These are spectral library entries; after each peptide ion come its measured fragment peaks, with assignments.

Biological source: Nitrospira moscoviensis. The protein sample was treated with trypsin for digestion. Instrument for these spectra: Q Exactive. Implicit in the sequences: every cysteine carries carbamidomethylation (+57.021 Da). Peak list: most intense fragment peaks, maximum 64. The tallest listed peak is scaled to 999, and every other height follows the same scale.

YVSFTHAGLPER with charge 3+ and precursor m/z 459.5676
  136.075   999 (immonium Y)
  235.143   348 (a2)
  642.354   284 (y6)
  110.071   243 (immonium H)
  571.318   205 (y5)
  167.054   205
  187.143   201
  239.093   182
  225.042   174
  175.118   173 (y1)
  617.365   165
  299.060   159
  170.059   110
  120.080   108 (immonium F)
  779.414   108 (y7)
  390.208   107 (y7^2)
  703.388   101
  207.112   101 (internal-SF-CO)
  553.368   98
  242.148   92 (internal-AGL)
  401.213   85 (y3)
  309.186   76
  129.101   72
  215.138   71
  161.091   62
  384.184   62 (y3-NH3)
  189.086   58
  159.091   57
  209.102   56 (internal-HA)
  235.106   54 (internal-SF)
  132.080   53
  880.447   51 (y8)
  147.112   49
  519.267   48
  632.345   46
  100.112   45
  149.044   43
  116.070   43
  199.180   43
  119.049   42
  399.115   42
  143.081   42
  440.732   42 (y8^2)
  369.120   42
  130.086   41
  130.065   41
  239.113   39 (internal-TH)
  171.075   37
  284.158   35
  358.177   35
  101.071   33
  295.102   32
  263.137   32 (b2)
  193.095   31
  407.229   31
  96.940   31
  557.781   29 (y10^2)
  730.448   29
  185.128   27
  296.031   27
  157.134   27
  158.091   26 (y1-NH3)
  318.121   24
  190.122   23
Posterior probability: 99%

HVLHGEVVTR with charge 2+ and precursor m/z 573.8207
  209.139   999 (a2)
  910.507   837 (y8)
  110.071   725 (immonium H)
  237.133   650 (b2)
  175.118   465 (y1)
  332.207   386 (b3-H2O)
  797.430   349 (y7)
  660.367   342 (y6)
  399.217   283 (y7^2)
  544.283   279
  557.263   214
  138.066   154
  556.281   131
  350.218   128 (b3)
  539.257   105
  164.117   97
  474.298   87 (y4)
  112.086   81 (immonium R-NH3)
  86.097   76 (immonium L/I)
  223.154   74
  338.145   73
  269.124   71
  216.097   70
  495.733   68
  382.172   68
  259.139   66 (y2-NH3)
  303.178   66
  185.091   64
  158.092   62 (y1-NH3)
  209.043   57
  261.992   56
  301.029   55
  112.988   55
  119.593   54
  400.177   54
  152.375   53
  313.145   53
  169.541   53
  125.710   53
  80.711   51
Posterior probability: 99%

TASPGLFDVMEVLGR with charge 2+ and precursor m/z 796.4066
  1065.533   999 (y9)
  155.081   739 (b2-H2O)
  918.465   734 (y8)
  803.439   636 (y7)
  704.371   577 (y6)
  173.091   531 (b2)
  268.164   478 (internal-PGL)
  1235.637   456 (y11)
  242.112   379 (b3-H2O)
  1332.692   360 (y12)
  145.096   350 (a2)
  120.080   321 (immonium F)
  175.118   290 (y1)
  1178.615   286 (y10)
  159.091   269
  530.258   265 (internal-PGLFD)
  666.849   262 (y12^2)
  573.334   255 (y5)
  444.291   240 (y4)
  232.139   231 (y2)
  224.102   200
  185.091   172 (internal-SP)
  345.223   171 (y3)
  129.102   170
  327.201   169
  157.096   161 (internal-SP-CO)
  484.253   147
  387.237   139
  1117.594   137
  260.121   132 (b3)
  136.075   118
  240.169   118
  130.065   113
  127.086   111
  860.440   111
  355.197   107 (internal-SPGL)
  110.071   107
  143.117   105 (internal-GL-CO)
  337.185   103
  591.323   97
  759.393   89
  415.234   88 (internal-PGLF)
  1102.588   87
  575.331   83
  644.372   75
  819.430   69
  1419.727   69 (y13)
  158.091   68 (y1-NH3)
  272.171   66
  512.251   65
  706.361   62
  1003.556   62
  932.514   61
  172.107   59
  147.112   58
  446.204   56
  233.164   55
  230.076   53
  171.111   52 (internal-GL)
  916.513   50
  1103.577   49
  359.204   48
  1046.529   48
  160.078   47
Posterior probability: 99%

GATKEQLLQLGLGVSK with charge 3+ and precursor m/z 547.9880
  129.102   999 (y1-H2O)
  560.337   663 (y6)
  136.075   626
  175.118   566
  120.080   538
  130.065   532
  728.388   519 (b7)
  234.144   507 (y2)
  249.158   491
  706.361   414
  673.419   331 (y7)
  615.310   308 (b6)
  235.118   304
  784.458   280 (y8-NH3)
  819.446   274
  277.153   263
  801.485   256 (y8)
  159.090   248
  147.112   247 (y1)
  559.292   235
  390.233   224 (y4)
  170.059   200
  216.134   191 (y2-H2O)
  690.340   188
  831.450   185
  364.176   182
  276.164   181
  130.086   181 (y1-NH3)
  235.142   171
  185.164   146
  228.133   145 (internal-GLG)
  171.111   144
  487.251   142 (b5)
  392.237   139 (y8-H2O^2)
  537.003   133
  350.701   131
  312.177   131
  710.377   124 (b7-H2O)
  158.090   122
  169.096   120
  197.164   118
  299.207   118
  970.540   111
  129.065   108 (b2)
  217.134   105
  327.201   105 (internal-GLGV)
  242.149   104
  197.127   99
  230.150   97
  643.030   94
  209.045   92
  783.484   92
  395.225   91
  117.590   90
  233.165   89
  346.207   88
  157.132   83
  470.341   79
  393.024   79
  133.051   78
  213.157   78
  341.214   77 (internal-LGLG)
  532.287   77
  385.220   75
Posterior probability: 99%

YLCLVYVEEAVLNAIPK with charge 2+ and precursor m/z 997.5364
  437.183   999 (b3)
  244.164   956 (y2)
  274.121   659
  373.189   395 (internal-CLV)
  346.174   381
  249.159   345 (a2)
  277.154   340 (b2)
  246.126   280
  691.328   268
  989.497   207
  299.170   204 (internal-LNA)
  1147.551   204
  345.224   199
  398.238   185 (internal-AVLN)
  175.118   178
  536.255   177 (internal-CLVY)
  1346.716   172
  1345.709   171
  826.425   168
  804.407   164
  459.259   159
  263.137   158
  550.269   154 (b4)
  376.223   145 (internal-LVY)
  357.249   144 (y3)
  592.262   135
  147.112   132 (y1)
  429.200   119 (internal-VEEA)
  445.246   115
  226.152   113 (y2-H2O)
  1182.662   113 (y11)
  228.133   109
  727.363   108
  387.205   104 (internal-LCL)
  411.186   102
  409.188   99 (a3)
  655.410   99 (y6)
  143.116   97
  747.394   94
  1083.607   91 (y10)
  330.128   91 (internal-EEA)
  1085.619   89
  528.264   89
  754.471   87 (y7)
  300.153   85 (internal-EAV)
  862.415   85
  542.336   85 (y5)
  296.194   84
  673.322   84
  469.274   82 (y9-NH3^2)
  1260.641   80
  202.082   79
  589.057   78
  209.057   78
  977.453   77
  235.142   77
  521.229   74
  227.101   74
  294.180   73
  509.242   72
  1160.524   70
  954.533   70
  1711.168   69
  282.180   69 (internal-AIP)
Posterior probability: 99%

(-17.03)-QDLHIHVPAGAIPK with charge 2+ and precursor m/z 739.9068
  244.164   999 (y2)
  251.149   653
  110.071   589 (immonium H)
  826.416   439 (b7)
  166.060   407
  129.102   360 (y1-H2O)
  727.355   332 (b6)
  477.207   250 (b4)
  147.112   245 (y1)
  226.154   225 (y2-H2O)
  906.394   223
  234.123   222
  223.155   200
  449.211   167 (a4)
  130.064   158
  590.290   157 (b5)
  204.133   146
  561.780   136 (b11^2)
  653.389   134 (y7)
  130.086   127 (y1-NH3)
  175.118   125
  288.133   125
  297.155   123 (internal-PAGA)
  526.264   120 (b10^2)
  227.102   117
  178.133   116
  728.343   112
  1191.555   111
  1122.550   109 (b11)
  1019.477   104
  646.357   96
  1090.515   92
  699.353   91 (a6)
  332.191   89
  315.165   89
  301.027   88
  1116.942   84
  1384.505   82
  1163.336   79
  1438.980   79
  133.042   77
  491.779   74
  410.236   73 (internal-PAGAI)
  860.390   71
  1185.974   71
  395.132   69
  675.341   69
  153.577   69
  167.960   66
  413.159   64
  443.224   62
  129.956   61
  199.107   61
  106.558   58
  174.086   56
  120.081   52
Posterior probability: 99%